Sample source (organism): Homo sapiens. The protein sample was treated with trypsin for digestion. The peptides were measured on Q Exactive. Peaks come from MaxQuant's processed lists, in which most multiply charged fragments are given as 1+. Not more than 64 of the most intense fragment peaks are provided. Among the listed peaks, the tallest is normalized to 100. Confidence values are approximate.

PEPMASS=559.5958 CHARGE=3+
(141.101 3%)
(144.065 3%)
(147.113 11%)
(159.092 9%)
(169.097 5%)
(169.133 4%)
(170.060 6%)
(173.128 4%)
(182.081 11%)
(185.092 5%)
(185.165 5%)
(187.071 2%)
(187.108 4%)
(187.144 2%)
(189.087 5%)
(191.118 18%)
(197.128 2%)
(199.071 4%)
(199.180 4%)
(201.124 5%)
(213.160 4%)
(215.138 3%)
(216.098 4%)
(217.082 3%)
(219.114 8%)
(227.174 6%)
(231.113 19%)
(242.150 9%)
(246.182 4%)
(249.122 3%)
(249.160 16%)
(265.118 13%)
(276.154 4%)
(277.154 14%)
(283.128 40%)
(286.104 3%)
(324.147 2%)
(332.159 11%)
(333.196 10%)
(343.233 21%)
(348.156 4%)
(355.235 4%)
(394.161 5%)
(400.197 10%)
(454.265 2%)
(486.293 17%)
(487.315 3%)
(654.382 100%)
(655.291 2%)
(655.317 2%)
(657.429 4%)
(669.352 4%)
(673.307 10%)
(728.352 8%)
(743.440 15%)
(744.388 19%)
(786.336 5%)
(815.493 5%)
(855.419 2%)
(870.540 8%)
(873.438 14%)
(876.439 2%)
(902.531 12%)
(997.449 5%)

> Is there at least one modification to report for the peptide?
No modification to report.

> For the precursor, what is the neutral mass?
In daltons, 1675.766, from (m/z − 1.00728) × 3.

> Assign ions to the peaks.
147.113 y1 +K, 246.182 y2 +V, 343.233 y3 +P, 744.388 y7, 873.438 y8 +E, 400.197 b3 +VYH, 673.307 b5 +WS, 454.265 y4-NH3, 669.352 y6-H2O, 855.419 y8-H2O, 655.291 b5-H2O, 786.336 b6-H2O, 159.092 imm(W)

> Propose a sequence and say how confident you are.
  VYHWSMEGESQPVK 0.99